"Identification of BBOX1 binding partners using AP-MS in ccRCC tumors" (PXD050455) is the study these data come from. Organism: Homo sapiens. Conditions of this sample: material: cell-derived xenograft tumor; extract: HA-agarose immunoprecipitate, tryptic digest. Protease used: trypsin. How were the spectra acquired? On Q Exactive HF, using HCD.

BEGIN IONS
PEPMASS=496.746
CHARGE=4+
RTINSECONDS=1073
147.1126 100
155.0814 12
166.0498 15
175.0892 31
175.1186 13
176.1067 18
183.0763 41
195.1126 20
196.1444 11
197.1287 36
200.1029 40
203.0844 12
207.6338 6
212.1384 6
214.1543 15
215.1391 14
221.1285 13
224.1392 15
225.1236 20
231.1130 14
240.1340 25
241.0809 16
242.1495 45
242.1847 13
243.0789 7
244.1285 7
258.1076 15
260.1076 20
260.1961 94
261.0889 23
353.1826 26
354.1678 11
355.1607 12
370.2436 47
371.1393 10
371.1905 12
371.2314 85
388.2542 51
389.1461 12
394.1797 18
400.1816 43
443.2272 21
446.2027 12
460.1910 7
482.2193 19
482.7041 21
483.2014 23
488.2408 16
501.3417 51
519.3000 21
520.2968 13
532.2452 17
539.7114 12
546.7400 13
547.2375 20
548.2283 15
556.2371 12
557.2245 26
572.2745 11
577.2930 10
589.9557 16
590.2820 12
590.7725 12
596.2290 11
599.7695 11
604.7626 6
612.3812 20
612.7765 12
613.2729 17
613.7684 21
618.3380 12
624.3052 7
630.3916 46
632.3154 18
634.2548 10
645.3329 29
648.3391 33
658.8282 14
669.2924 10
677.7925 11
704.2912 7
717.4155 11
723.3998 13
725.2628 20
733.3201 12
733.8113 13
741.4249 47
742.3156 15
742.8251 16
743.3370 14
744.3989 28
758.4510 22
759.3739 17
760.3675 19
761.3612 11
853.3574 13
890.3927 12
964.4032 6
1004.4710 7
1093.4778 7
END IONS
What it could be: {"AQKDEEKMEIQEIQLK + an aluminium ion in place of three protons (+23.958 Da) (site open)": "fairly confident, 90%"}
Protein: Tropomyosin alpha-1 chain (TPM1, P09493)
Location: 134-149
What each peak is:
147.1126 y(1)
260.1961 y(2)
388.2542 y(3)
501.3417 y(4)
630.3916 y(5)
758.4510 y(6)
200.1029 b(2)
443.2272 b(4)
596.2290 b(5)
725.2628 b(6)
853.3574 b(7)
557.2245 b(9)^2
613.7684 b(10)^2
677.7925 b(11)^2
742.3156 b(12)^2
242.1847 y(2)-H2O
370.2436 y(3)-H2O
371.2314 y(3)-NH3
612.3812 y(5)-H2O
741.4249 y(6)-NH3
183.0763 b(2)-NH3
548.2283 b(9)-H2O^2
604.7626 b(10)-H2O^2
669.2924 b(11)-NH3^2
733.3201 b(12)-H2O^2
733.8113 b(12)-NH3^2
353.1826 internal EIQ-H2O
371.1905 internal EIQ